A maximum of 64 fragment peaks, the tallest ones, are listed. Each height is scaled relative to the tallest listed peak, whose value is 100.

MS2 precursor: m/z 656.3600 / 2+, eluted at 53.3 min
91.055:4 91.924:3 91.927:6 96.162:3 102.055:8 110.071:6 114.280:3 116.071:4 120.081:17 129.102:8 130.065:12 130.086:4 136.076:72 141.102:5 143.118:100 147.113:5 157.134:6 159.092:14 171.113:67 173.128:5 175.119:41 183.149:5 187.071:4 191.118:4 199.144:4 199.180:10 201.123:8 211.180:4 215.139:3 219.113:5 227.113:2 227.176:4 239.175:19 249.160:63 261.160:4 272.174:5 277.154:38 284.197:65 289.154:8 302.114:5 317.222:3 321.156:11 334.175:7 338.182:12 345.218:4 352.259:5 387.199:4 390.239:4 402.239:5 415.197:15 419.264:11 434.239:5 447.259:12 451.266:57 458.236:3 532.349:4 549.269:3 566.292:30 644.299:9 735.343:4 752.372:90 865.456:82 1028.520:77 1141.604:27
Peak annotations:
y1 +R	175.119
y2 +Y	338.182
y3 +L	451.266
y4 +D	566.292
y5 +W	752.372
y6 +L	865.456
y7 +Y	1028.520
y8 +L	1141.604
b2 +GI	171.113
b3 +L	284.197
b4 +Y	447.259
y2-17	321.156
y3-17	434.239
y4-17	549.269
y5-17	735.343
a2	143.118
a4	419.264
internal-IL-28	199.180
internal-IL	227.176
internal-LY-28	249.160
internal-LY	277.154
internal-WD	302.114
internal-ILY	390.239
internal-LWD	415.197
imm(Y)	136.076
imm(W)	159.092
Proposed peptide: GILYLWDLYR
Reliability: almost certain, 99%
Could also be: none close
Chemical formula: C65H94N14O15; Share of listed intensity explained: 81%; Cleavages seen: 8 of 9; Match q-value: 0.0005; Taxon: Acetivibrio thermocellus; Order taken from the database: G1-I2

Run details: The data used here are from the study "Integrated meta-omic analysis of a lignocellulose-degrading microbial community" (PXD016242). Sample details: organism: SEM1b microbial consortium (Ruminiclostridium thermocellum, Coprothermobacter proteolyticus, Methanothermobacter thermautotrophicus and others); material: cells from culture; medium: spruce cellulose medium; time: 13 h. Cleaved with trypsin. The peptide ions were fragmented by HCD; the mass spectrometer was Q Exactive.